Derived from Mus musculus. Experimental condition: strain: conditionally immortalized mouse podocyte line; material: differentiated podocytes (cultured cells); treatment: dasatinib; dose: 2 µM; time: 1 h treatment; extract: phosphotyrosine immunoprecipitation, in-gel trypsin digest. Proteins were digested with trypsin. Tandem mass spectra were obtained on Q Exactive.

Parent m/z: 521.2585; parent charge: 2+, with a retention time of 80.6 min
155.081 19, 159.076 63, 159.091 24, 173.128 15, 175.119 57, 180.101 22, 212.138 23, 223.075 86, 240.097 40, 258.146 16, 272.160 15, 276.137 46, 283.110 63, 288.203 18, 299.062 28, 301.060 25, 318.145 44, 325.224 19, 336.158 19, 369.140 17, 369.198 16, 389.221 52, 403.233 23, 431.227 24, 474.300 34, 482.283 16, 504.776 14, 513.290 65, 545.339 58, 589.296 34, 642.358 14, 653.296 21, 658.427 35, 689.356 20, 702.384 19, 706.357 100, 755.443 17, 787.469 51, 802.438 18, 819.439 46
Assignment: M[+15.9949]KLPGYLM[+15.9949]G (prob. 99%)
PTMs: oxidation on M1 and oxidation on M8; Formula: C46H76N10O13S2; Mass error: -1.0 ppm; Explained intensity: 48%; Taxon: Mus musculus; Observed mass: 1040.502 Da; Order taken from the database: M1-K2, P4-Y6, M8-G9
Assignments:
155.081 19 n/a, 159.076 63 y2-CH4SO+, 159.091 24 n/a, 173.128 15 n/a, 175.119 57 n/a, 180.101 22 n/a, 212.138 23 b2-CH4SO+, 223.075 86 y2+, 240.097 40 n/a, 258.146 16 n/a, 272.160 15 y3-CH4SO+, 276.137 46 b2+, 283.110 63 n/a, 288.203 18 n/a, 299.062 28 n/a, 301.060 25 n/a, 318.145 44 y3-H2O+, 325.224 19 b3-CH4SO+, 336.158 19 y3+, 369.140 17 n/a, 369.198 16 n/a, 389.221 52 b3+, 403.233 23 n/a, 431.227 24 internal LPGY, 474.300 34 n/a, 482.283 16 n/a, 504.776 14 n/a, 513.290 65 n/a, 545.339 58 n/a, 589.296 34 y6-CH4SO+, 642.358 14 b6-CH4SO+, 653.296 21 y6+, 658.427 35 n/a, 689.356 20 n/a, 702.384 19 y7-CH4SO+, 706.357 100 b6+, 755.443 17 b7-CH4SO+, 787.469 51 n/a, 802.438 18 n/a, 819.439 46 b7+